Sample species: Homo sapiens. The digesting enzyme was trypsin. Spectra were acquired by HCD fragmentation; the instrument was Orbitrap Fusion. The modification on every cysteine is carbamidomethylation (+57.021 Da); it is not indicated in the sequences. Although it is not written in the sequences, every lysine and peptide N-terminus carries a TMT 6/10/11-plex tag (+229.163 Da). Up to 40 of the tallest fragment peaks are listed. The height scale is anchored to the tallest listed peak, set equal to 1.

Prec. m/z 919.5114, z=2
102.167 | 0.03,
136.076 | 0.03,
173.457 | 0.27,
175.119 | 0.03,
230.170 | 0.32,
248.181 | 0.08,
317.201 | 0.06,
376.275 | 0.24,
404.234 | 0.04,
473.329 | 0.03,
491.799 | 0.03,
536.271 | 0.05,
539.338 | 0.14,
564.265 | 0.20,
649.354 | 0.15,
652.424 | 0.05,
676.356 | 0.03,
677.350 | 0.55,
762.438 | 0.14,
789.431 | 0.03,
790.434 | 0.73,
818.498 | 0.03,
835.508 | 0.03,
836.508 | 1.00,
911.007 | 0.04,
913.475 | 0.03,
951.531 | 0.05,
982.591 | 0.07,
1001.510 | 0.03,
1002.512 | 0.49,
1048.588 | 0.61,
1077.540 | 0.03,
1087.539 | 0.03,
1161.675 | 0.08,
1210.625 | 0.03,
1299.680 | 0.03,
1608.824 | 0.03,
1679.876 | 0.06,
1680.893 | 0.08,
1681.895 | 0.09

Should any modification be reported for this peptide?
None.

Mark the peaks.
{"immonium Y": 136.076, "cleaved tag": 230.170, "b1": 317.201, "y1": 376.275, "b2": 404.234, "a3": 536.271, "y2": 539.338, "b3": 564.265, "a4": 649.354, "y3": 652.424, "b4": 677.350, "a5": 762.438, "b5": 790.434, "y5-H2O": 818.498, "y5": 836.508, "y6": 951.531, "b7": 1002.512, "y7": 1048.588, "y8": 1161.675, "b10": 1299.680}

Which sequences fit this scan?
- SSCLIPDPSLYK: 99%

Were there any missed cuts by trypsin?
Missed cleavages: none.

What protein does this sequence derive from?
Uncharacterized protein SPEM3 (SPEM3, A0A1B0GUW6), residues 1010 to 1021.

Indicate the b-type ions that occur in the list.
b1, b2, b3, b4, b5, b7 and b10.

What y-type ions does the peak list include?
y1, y2, y3, y5, y6, y7 and y8.